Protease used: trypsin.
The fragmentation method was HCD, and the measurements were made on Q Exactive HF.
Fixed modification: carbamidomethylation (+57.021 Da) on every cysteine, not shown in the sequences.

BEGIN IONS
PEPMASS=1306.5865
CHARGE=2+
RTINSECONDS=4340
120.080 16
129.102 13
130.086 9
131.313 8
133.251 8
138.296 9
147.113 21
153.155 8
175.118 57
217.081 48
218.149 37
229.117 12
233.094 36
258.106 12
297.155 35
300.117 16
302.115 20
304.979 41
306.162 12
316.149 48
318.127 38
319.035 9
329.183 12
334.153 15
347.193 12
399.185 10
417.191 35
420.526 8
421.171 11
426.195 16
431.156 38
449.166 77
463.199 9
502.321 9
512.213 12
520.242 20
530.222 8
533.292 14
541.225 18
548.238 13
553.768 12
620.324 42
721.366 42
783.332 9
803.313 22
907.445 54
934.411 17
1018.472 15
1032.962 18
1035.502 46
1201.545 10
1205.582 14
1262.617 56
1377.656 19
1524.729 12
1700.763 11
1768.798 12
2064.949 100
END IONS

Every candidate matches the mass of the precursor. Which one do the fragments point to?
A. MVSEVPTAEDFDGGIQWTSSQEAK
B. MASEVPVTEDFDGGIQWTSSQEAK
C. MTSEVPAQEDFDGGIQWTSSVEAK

Chosen: C (MTSEVPAQEDFDGGIQWTSSVEAK). Matched fragment ions of the b and y series: 3 for A, 3 for B and 17 for C.

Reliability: firm
Fragment matches: {"imm(F)": 120.080, "y1-H2O": 129.102, "y1-NH3": 130.086, "y1": 147.113, "int SE": 217.081, "y2": 218.149, "int EV": 229.117, "b2": 233.094, "int QE": 258.106, "int PAQ": 297.155, "int TSE-H2O": 300.117, "b3-H2O": 302.115, "int SEV": 316.149, "int TSE": 318.127, "y3-H2O": 329.183, "y3": 347.193, "a4": 421.171, "int PAQE": 426.195, "b4-H2O": 431.156, "b4": 449.166, "a5": 520.242, "b5-H2O": 530.222, "y5": 533.292, "int PAQED": 541.225, "b5": 548.238, "y6": 620.324, "y7": 721.366, "y8": 907.445, "y9-NH3": 1018.472, "y19^2": 1032.962, "y9": 1035.502, "y12": 1262.617, "y13": 1377.656, "y14": 1524.729, "y16": 1768.798, "y19": 2064.949}